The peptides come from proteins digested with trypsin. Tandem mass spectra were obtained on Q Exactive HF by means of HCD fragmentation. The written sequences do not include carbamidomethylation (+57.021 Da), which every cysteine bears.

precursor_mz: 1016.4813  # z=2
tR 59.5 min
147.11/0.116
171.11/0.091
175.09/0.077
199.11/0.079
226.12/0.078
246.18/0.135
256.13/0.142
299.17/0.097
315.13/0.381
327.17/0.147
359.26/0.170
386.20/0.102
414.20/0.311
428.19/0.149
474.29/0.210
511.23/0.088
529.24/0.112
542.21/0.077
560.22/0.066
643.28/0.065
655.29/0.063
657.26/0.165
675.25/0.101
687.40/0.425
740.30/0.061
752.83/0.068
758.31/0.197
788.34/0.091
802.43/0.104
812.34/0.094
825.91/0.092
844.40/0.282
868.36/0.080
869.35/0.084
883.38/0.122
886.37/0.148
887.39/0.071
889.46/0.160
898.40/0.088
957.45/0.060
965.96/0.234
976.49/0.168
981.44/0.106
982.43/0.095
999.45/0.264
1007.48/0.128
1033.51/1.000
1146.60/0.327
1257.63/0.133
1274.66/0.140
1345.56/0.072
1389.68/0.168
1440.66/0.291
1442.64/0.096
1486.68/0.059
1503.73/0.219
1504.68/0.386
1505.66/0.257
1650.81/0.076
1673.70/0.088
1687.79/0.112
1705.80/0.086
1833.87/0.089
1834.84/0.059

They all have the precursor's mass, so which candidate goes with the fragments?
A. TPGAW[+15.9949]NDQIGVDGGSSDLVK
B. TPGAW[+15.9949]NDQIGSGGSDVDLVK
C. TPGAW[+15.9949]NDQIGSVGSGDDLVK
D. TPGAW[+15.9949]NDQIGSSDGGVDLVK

Selected: D, TPGAW[+15.9949]NDQIGSSDGGVDLVK. Tally of matched b and y ions: 22 for A, 23 for B, 23 for C and 26 for D.

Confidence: 90%
What each peak is: y1 at 147.11, a2 at 171.11, b2 at 199.11, internal-PGA at 226.12, y2 at 246.18, b3 at 256.13, a4 at 299.17, b4 at 327.17, y3 at 359.26, internal-QIGS at 386.20, internal-DQIG at 414.20, internal-PGAW[+15.9949] at 428.19, y4 at 474.29, b5-H2O at 511.23, b5 at 529.24, b6 at 643.28, internal-PGAW[+15.9949]ND at 657.26, y7 at 687.40, b7-H2O at 740.30, b7 at 758.31, y8 at 802.43, y16-H2O²⁺ at 844.40, b8-H2O at 868.36, b8-NH3 at 869.35, b8 at 886.37, y9 at 889.46, y19-NH3²⁺ at 957.45, y19²⁺ at 965.96, y10 at 976.49, b9-H2O at 981.44, b9-NH3 at 982.43, b9 at 999.45, p-H2O²⁺ at 1007.48, y11 at 1033.51, y12 at 1146.60, y13-NH3 at 1257.63, y13 at 1274.66, b13 at 1345.56, y14 at 1389.68, y15 at 1503.73, b17 at 1673.70, y16-H2O at 1687.79, y16 at 1705.80, y18 at 1833.87